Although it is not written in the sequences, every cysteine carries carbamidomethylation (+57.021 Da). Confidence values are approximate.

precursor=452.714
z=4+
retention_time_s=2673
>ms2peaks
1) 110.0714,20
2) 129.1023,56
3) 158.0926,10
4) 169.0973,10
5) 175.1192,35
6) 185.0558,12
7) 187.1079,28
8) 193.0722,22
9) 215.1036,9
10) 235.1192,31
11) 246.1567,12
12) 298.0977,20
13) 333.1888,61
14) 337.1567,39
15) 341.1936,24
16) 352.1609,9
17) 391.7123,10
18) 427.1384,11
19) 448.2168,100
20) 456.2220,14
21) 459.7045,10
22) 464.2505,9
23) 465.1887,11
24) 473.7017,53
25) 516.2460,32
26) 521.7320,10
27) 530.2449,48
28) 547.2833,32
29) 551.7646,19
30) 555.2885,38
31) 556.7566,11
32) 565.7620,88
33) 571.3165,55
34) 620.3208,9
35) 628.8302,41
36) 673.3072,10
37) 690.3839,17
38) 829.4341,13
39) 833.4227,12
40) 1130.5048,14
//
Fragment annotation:
- y1 +R, 175.1192
- y2 +A, 246.1567
- y3 +S, 333.1888
- y4 +D, 448.2168
- y5 +V, 547.2833
- b2 +CH, 298.0977
- b3 +E, 427.1384
- b7 2+, 473.7017
- b8 2+ +L, 530.2449
- b9 2+ +A, 565.7620
- y1-NH3, 158.0926
- b7-NH3 2+, 465.1887
- b8-NH3 2+, 521.7320
- b9-H2O 2+, 556.7566
- int(VD-CO), 187.1079
- int(VD), 215.1036
- imm H, 110.0714
ID: CHEHRPELAMVDSAR - very strong, 99%
Mods: only the fixed ones
Calculated monoisotopic mass: 1806.8254 Da
Bond coverage: 10 of 14
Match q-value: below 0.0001
Protein match: Isocitrate dehydrogenase [NADP] 2 (icd-2, O53611)
Location: 324-338
Protein's organism: Mycobacterium tuberculosis
Observed mass: 1806.827 Da
Order taken from the database: C1-H2, H4-E7

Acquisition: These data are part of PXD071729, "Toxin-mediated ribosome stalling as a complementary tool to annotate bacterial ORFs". Sample source (organism): Mycobacterium tuberculosis H37Rv. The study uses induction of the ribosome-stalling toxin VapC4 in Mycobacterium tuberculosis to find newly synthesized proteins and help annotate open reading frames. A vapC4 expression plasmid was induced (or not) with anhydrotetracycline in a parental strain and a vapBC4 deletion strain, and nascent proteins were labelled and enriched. Proteins were subjected to digestion with trypsin. MS/MS acquired on Orbitrap Eclipse.